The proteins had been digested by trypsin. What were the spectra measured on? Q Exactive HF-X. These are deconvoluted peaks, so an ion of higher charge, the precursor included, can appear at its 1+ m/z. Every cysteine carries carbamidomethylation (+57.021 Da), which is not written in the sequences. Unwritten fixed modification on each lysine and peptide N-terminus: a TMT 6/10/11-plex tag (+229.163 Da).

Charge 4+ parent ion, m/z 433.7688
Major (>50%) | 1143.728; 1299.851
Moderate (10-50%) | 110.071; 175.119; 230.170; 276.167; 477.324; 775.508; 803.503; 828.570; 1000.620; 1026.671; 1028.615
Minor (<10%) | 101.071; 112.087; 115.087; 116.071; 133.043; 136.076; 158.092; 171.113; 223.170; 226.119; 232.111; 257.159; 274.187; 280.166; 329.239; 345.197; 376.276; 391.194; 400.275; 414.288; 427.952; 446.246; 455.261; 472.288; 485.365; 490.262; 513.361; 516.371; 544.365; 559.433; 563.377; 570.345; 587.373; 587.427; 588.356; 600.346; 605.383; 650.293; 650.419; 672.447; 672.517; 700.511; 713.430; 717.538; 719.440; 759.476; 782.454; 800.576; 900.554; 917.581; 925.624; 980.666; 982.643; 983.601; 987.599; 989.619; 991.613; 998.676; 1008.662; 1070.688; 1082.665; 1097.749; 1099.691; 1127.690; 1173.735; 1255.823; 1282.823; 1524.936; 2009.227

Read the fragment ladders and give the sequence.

Precursor (4+) at m/z 433.7688: neutral mass 1731.046 Da.

y ions: C-terminus first, starting mass water plus a proton (19.018):
y1 376.276: +357.258 = K(+229.16)
y2 477.324: +101.048 = T
y3 605.383: +128.059 = Q
Subtracting the last y ion from MH+: 1126.67 = residues left unassigned

b series, N-terminal residue first, counted from a proton (1.007):
b1 345.197: +344.190 = D with the terminal +229.16
b2 446.246: +101.049 = T
b3 803.503: +357.257 = K(+229.16)
b4 900.554: +97.051 = P
b5 1028.615: +128.061 = Q
b6 1127.690: +99.075 = V
MH+ - H2O - last b ion: 586.35 = residues left unassigned

The peptide DTKPQVQTK is the match, with a theoretical mass of 1731.050 Da.

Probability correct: 0.99
Explained peaks:
101.071,Imm-Q
230.170,whole tag
345.197,b1
376.276,y1
446.246,b2
477.324,y2
587.373,y3-H2O
588.356,y3-NH3
605.383,y3
775.508,a3
803.503,b3
900.554,b4
1000.620,a5
1028.615,b5
1099.691,a6
1127.690,b6